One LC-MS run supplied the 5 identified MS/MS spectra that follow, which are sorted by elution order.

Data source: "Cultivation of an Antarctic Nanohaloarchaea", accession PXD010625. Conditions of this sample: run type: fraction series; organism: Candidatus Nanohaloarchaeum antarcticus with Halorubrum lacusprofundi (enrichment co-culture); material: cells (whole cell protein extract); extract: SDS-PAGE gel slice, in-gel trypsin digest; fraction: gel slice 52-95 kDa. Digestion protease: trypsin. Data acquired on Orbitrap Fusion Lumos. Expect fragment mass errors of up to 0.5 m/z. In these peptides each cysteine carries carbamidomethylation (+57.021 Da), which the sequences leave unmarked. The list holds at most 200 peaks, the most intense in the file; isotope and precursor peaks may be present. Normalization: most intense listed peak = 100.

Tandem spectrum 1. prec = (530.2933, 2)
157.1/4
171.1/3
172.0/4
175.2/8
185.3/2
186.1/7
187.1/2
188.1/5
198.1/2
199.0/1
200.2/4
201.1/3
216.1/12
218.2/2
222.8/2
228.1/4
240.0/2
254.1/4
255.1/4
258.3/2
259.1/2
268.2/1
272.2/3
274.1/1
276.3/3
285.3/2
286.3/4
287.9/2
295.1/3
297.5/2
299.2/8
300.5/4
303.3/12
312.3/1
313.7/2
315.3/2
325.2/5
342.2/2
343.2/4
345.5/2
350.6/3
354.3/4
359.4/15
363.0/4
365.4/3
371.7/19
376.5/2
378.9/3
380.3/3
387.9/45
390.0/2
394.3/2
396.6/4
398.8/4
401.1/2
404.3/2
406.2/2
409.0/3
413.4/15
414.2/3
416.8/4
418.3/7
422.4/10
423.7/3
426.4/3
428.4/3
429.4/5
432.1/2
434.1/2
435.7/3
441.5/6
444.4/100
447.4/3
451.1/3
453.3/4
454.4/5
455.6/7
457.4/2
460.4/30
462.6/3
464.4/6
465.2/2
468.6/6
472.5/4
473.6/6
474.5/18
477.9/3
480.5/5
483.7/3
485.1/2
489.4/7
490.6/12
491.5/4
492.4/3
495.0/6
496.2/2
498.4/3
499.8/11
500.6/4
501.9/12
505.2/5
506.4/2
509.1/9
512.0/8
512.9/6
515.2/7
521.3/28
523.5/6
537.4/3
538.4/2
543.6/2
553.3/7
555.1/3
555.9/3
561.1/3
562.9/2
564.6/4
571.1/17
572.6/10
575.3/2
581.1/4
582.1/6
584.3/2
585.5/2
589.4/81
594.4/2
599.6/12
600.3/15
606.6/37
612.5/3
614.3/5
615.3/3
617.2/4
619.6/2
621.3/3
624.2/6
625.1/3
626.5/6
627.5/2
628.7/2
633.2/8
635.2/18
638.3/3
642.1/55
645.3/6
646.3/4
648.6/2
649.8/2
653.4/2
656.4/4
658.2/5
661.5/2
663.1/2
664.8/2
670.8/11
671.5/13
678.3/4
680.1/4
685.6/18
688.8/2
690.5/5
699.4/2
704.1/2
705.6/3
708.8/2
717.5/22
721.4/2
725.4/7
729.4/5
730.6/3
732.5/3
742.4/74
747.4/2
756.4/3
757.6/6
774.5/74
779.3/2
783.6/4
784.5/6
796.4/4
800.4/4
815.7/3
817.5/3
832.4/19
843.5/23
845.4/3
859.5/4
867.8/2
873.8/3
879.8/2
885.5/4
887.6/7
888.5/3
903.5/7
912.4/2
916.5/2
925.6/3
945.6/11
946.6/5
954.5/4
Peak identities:
175.2 y1
276.3 y2
460.4 y4
589.4 y5
717.5 y6
359.4 y6^2
774.5 y7
387.9 y7^2
887.6 y8
444.4 y8^2
501.9 y9^2
343.2 b4
600.3 b6
671.5 b7
784.5 b8
885.5 b9
325.2 b4-H2O
453.3 b5-H2O
521.3 prec-H2O^2
888.5 y8 isotope
Best candidate: GDLGKEAITR, almost certain, 99%
Chemical formula: C44H78N14O16
Calculated monoisotopic mass: 1058.5720 Da
Backbone bonds with an ion: 9 of 9

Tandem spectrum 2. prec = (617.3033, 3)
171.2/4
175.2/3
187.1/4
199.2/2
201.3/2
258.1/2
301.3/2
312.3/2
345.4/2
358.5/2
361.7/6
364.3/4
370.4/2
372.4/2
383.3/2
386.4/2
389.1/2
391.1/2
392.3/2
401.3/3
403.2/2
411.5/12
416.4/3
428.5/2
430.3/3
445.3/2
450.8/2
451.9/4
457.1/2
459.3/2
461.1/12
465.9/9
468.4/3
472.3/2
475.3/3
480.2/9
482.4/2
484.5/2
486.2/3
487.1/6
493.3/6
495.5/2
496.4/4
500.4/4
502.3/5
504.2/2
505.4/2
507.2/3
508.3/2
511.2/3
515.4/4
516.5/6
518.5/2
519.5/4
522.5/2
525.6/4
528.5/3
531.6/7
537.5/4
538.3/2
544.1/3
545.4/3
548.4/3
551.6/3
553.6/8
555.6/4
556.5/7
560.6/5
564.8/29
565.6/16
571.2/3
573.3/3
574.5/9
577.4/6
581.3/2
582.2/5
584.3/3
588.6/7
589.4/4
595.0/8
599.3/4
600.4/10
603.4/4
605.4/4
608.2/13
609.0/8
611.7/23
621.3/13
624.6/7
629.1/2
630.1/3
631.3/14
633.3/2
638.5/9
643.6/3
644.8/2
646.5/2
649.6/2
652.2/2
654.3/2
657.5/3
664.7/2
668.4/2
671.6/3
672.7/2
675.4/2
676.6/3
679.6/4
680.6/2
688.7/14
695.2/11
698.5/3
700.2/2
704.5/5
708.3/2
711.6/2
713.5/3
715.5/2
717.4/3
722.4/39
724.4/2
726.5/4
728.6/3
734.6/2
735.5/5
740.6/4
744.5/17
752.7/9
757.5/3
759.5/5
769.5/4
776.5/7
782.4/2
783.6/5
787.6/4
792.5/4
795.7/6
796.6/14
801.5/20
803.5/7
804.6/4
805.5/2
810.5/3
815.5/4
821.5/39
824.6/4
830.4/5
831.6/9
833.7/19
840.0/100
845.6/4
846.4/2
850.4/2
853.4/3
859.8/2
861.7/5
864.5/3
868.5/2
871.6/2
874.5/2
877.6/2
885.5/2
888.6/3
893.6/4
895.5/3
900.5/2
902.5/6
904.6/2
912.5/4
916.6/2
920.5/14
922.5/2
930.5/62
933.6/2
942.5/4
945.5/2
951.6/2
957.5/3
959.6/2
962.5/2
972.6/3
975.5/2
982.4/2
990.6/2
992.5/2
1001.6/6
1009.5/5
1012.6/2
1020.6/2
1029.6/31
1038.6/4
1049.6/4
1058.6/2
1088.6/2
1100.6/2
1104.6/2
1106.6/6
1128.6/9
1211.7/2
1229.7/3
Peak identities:
493.3 y4
621.3 y5
722.4 y6
821.5 y7
411.5 y7^2
920.5 y8
461.1 y8^2
1049.6 y9
1106.6 y10
553.6 y10^2
574.5 y15^3
502.3 b4
631.3 b5
744.5 b6
801.5 b7
930.5 b8
465.9 b8^2
1029.6 b9
1128.6 b10
564.8 b10^2
1229.7 b11
611.7 prec-H2O^3
Best candidate: ERTDELGEVVTKECGK, almost certain, 99%
Chemical formula: C75H128N22O30S
Calculated monoisotopic mass: 1848.8887 Da
Backbone bonds with an ion: 10 of 15

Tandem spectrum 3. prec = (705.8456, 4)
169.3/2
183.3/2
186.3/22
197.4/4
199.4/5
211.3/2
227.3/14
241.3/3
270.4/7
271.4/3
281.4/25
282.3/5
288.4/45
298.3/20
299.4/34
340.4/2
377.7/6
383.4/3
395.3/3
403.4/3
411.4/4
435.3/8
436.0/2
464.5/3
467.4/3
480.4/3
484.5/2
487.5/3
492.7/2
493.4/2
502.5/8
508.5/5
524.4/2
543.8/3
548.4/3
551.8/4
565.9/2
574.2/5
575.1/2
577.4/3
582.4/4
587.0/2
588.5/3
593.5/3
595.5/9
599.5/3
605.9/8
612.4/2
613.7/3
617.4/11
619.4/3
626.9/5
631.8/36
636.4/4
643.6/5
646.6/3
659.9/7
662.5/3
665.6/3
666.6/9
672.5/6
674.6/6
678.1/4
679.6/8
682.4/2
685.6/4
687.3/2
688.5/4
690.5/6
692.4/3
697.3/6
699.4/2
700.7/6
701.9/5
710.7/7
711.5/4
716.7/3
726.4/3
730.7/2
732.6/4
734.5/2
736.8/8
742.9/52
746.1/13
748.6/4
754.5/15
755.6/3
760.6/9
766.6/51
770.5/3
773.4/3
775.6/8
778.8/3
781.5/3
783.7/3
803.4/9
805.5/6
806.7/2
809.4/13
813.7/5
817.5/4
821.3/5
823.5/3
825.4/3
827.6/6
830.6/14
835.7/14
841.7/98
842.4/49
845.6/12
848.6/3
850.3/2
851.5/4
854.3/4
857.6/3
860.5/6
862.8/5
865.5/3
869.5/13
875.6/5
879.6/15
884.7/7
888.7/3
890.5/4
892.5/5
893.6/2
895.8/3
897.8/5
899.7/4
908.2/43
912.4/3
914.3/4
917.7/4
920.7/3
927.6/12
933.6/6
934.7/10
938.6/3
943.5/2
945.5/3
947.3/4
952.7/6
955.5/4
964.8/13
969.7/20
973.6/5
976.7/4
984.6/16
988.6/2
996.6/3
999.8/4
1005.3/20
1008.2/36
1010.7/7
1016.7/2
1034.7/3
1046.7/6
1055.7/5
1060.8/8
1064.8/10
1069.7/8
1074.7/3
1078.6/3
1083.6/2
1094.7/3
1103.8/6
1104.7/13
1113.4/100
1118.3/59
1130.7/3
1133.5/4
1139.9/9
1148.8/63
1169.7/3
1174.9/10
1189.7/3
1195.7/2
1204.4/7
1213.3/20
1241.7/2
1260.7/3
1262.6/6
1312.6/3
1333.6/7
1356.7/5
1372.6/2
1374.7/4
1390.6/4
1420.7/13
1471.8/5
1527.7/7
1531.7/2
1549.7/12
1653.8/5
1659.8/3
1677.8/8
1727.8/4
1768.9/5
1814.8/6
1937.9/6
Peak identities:
288.4 y2
403.4 y3
502.5 y4
617.4 y5
754.5 y6
869.5 y7
435.3 y7^2
984.6 y8
1420.7 y11
1549.7 y12
775.6 y12^2
1677.8 y13
1814.8 y14
908.2 y14^2
605.9 y14^3
964.8 y15^2
1008.2 y16^2
1064.8 y17^2
1113.4 y18^2
1148.8 y19^2
1213.3 y20^2
809.4 y20^3
841.7 y21^3
186.3 b2
299.4 b3
270.4 y2-H2O
851.5 y7-H2O
830.6 y13-H2O^2
1139.9 y19-H2O^2
281.4 b3-H2O
508.5 b5-NH3
875.6 b9-H2O
736.8 y18-H2O^3 or y18-NH3^3
755.6 y6 isotope
Best candidate: GKLPEAPISIHQESWYDDHDVDLR, almost certain, 99%
Chemical formula: C125H186N34O41
Calculated monoisotopic mass: 2819.3515 Da
Backbone bonds with an ion: 19 of 23

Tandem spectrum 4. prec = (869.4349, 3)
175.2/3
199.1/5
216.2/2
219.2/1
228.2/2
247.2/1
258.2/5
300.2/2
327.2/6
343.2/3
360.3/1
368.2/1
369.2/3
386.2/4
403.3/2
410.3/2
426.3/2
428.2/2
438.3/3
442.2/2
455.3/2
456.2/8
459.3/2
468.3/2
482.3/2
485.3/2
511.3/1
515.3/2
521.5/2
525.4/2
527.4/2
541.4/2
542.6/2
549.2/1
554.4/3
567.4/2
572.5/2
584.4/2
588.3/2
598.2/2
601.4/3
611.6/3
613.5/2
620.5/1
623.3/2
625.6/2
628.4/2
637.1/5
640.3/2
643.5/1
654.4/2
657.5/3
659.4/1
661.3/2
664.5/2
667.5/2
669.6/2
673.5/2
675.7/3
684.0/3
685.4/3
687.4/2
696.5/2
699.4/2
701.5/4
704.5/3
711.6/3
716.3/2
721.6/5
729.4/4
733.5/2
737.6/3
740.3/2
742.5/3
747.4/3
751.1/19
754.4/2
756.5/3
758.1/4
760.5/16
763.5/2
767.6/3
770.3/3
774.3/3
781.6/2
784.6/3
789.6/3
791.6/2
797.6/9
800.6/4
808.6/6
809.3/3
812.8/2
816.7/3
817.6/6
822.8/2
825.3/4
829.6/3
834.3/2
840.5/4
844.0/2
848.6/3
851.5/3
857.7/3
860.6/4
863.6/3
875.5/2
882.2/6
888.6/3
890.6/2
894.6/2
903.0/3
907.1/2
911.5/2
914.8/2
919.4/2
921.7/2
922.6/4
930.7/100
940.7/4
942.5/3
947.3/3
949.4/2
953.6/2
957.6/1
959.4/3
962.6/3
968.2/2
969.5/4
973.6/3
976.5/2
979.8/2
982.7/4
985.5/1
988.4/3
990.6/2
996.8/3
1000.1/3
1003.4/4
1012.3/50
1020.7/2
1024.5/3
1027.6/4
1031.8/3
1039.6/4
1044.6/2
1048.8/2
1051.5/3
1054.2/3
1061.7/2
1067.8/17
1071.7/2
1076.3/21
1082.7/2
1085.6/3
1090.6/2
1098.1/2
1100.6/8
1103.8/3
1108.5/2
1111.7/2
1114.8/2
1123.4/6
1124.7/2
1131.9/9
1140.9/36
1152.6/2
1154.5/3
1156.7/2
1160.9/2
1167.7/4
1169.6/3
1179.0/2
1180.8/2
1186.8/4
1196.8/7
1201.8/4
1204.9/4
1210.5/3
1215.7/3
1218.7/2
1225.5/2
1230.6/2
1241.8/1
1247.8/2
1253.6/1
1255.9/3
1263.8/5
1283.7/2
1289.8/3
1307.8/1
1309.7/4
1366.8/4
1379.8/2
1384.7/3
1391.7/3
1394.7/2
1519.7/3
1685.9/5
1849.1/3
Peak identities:
175.2 y1
760.5 y6
1201.8 y10
751.1 y13^2
930.7 y16^2
1012.3 y17^2
1076.3 y18^2
1140.9 y19^2
199.1 b2
327.2 b3
456.2 b4
584.4 b5
747.4 b6
1131.9 y19-H2O^2
797.6 y20-H2O^3
729.4 b6-H2O
Best candidate: [Acetyl]-GVQEQYPFDVEAVRADFPILDR, almost certain, 99%
Chemical formula: C118H176N30O37
Calculated monoisotopic mass: 2605.2813 Da
Backbone bonds with an ion: 9 of 21

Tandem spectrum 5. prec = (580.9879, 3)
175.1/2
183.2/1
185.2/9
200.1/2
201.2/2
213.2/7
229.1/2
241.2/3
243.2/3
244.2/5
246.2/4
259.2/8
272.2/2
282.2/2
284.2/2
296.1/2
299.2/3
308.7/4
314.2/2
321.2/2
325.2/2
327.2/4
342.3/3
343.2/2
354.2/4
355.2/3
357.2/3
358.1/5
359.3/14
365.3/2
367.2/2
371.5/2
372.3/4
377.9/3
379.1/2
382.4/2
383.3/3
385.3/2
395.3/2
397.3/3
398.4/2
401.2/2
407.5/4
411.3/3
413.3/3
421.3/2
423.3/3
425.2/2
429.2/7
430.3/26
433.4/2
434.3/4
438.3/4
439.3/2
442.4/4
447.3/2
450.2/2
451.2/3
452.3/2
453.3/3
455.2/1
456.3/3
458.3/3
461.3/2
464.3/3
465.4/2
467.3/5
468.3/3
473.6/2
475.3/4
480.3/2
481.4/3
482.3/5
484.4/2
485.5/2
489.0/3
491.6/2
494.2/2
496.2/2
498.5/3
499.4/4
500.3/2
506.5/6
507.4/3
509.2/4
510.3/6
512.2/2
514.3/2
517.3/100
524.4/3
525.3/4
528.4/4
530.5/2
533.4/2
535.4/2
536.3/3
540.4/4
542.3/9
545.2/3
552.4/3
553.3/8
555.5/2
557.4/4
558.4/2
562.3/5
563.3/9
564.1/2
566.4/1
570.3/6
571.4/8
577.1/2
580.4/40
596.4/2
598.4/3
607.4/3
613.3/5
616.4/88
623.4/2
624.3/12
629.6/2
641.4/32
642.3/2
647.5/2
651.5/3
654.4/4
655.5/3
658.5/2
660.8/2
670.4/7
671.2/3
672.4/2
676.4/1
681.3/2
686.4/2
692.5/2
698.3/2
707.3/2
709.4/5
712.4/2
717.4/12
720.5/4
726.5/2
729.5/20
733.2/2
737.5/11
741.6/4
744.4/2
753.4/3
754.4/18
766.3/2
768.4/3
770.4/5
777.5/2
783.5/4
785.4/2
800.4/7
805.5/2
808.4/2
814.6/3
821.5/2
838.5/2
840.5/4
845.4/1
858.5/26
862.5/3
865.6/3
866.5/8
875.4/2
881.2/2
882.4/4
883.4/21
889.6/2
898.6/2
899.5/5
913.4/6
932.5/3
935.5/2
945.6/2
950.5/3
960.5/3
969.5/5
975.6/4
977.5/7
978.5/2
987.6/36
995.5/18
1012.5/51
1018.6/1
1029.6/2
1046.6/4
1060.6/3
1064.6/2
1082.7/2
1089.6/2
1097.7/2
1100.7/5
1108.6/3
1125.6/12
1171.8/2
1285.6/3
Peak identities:
175.1 y1
246.2 y2
359.3 y3
430.3 y4
517.3 y5
616.4 y6
729.5 y7
858.5 y8
987.6 y9
1100.7 y10
1171.8 y11
1285.6 y12
213.2 b2
327.2 b3
456.3 b4
570.3 b5
641.4 b6
754.4 b7
883.4 b8
1012.5 b9
1125.6 b10
563.3 b10^2
624.3 b6-NH3
737.5 b7-NH3
995.5 b9-NH3
185.2 a2
299.2 a3
642.3 b6 isotope
Best candidate: VINENAIEEIVSAIAR, almost certain, 99%
Chemical formula: C75H129N21O26
Calculated monoisotopic mass: 1739.9418 Da
Backbone bonds with an ion: 14 of 15